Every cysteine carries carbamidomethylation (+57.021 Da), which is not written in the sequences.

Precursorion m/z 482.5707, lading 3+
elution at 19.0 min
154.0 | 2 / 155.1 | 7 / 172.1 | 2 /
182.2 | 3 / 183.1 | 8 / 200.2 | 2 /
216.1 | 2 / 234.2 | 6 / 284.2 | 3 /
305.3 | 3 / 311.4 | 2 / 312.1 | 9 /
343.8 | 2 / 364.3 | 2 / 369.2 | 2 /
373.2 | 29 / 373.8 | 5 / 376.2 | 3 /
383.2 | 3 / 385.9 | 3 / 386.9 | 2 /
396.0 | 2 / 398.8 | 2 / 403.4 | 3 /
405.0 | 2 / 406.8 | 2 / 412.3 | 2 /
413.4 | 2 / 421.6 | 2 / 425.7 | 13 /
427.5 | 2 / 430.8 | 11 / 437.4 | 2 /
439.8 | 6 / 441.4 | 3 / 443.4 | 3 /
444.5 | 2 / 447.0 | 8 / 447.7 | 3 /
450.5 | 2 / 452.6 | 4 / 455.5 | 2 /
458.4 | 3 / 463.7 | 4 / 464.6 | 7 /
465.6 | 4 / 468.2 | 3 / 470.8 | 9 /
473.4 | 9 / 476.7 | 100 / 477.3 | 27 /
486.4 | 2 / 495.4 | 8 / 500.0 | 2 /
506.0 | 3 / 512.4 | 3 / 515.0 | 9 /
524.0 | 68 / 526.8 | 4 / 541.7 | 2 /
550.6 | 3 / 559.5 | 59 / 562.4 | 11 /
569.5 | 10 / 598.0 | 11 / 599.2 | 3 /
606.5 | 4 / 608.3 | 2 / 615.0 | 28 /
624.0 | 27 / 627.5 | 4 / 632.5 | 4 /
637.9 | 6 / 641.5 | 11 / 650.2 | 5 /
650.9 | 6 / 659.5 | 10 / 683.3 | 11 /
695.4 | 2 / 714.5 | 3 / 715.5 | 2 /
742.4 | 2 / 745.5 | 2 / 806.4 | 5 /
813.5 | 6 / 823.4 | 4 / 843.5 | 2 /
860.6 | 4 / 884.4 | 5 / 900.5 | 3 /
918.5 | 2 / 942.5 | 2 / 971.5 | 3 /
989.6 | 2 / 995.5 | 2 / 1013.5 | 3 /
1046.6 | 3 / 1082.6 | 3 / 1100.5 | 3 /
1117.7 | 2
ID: QAEAGEDNRVAASK [0.99]
Modifications: none | Molecular formula: C57H96N20O24 | Calculated monoisotopic mass: 1444.6906 Da | Precursor error: -0.3 ppm | Intensity explained: 64% | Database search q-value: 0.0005 | Residues whose order the peaks leave open: D7-V10, S13-K14
Assigned peaks: 476.7 = p-H2O(3+) | 524.0 = y10(2+) | 559.5 = y11(2+) | 373.2 = y7(2+) or y11(3+) | 615.0 = y12-H2O(2+) | 477.3 = b9-H2O(2+) | 624.0 = y12(2+) | 641.5 = b13-H2O(2+) | 598.0 = b12-H2O(2+) | 562.4 = b11-H2O(2+) | 683.3 = b7-H2O | 430.8 = y8(2+) | 659.5 = y13(2+) | 312.1 = b3-NH3 | 515.0 = y10-H2O(2+) | 495.4 = y9(2+) | 234.2 = y2 | 860.6 = y8 | 305.3 = y3 | 383.2 = b4-NH3 | 1046.6 = y10 | 376.2 = y4 | 1117.7 = y11 | 989.6 = y9 | 200.2 = b2 | 172.1 = a2

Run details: Conditions of this sample: run type: fraction series; organism: Candidatus Nanohaloarchaeum antarcticus with Halorubrum lacusprofundi (enrichment co-culture); material: cells (whole cell protein extract); extract: SDS-PAGE gel slice, in-gel trypsin digest; fraction: gel slice below 52 kDa. Proteolysis was carried out with trypsin. Data acquired on Orbitrap Fusion Lumos. Fragments were measured at unit resolution, so match them within 0.5 m/z.